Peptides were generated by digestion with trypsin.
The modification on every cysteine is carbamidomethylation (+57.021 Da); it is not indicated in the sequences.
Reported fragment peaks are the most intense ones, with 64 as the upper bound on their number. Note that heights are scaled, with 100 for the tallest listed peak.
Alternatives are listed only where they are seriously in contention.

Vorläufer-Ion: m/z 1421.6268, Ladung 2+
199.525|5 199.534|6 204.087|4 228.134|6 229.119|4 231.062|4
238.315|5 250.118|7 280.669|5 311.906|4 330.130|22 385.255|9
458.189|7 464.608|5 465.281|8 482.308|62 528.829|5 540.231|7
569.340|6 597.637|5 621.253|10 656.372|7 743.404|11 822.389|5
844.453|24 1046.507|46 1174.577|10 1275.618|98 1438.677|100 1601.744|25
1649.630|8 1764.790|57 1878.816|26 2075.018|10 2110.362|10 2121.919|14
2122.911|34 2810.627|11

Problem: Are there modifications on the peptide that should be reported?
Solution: Modifications to report: none.

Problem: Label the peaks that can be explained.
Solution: y(3) +PIR = 385.255, y(4) +P = 482.308, y(5) +S = 569.340, y(6) +S = 656.372, y(7) +S = 743.404, y(8) +T = 844.453, y(10) +SD = 1046.507, y(11) +Q = 1174.577, y(12) +T = 1275.618, y(13) +Y = 1438.677, y(14) +Y = 1601.744, b(3) +VDD = 330.130, y(4)-NH3 = 465.281, b(5)-NH3 = 540.231, int. LN = 228.134, int. DL = 229.119, int. DD = 231.062, int. DDLN = 458.189

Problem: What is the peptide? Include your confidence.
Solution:
* VDDLNYGWDYYYTQSDTSSSPPIR, very high

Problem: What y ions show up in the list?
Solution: y3, y4, y5, y6, y7, y8, y10, y11, y12, y13 and y14.

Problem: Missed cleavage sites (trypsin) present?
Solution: Zero missed sites.

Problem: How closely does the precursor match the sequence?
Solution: Theoretical m/z = 1421.6276, thus error = -0.5 ppm.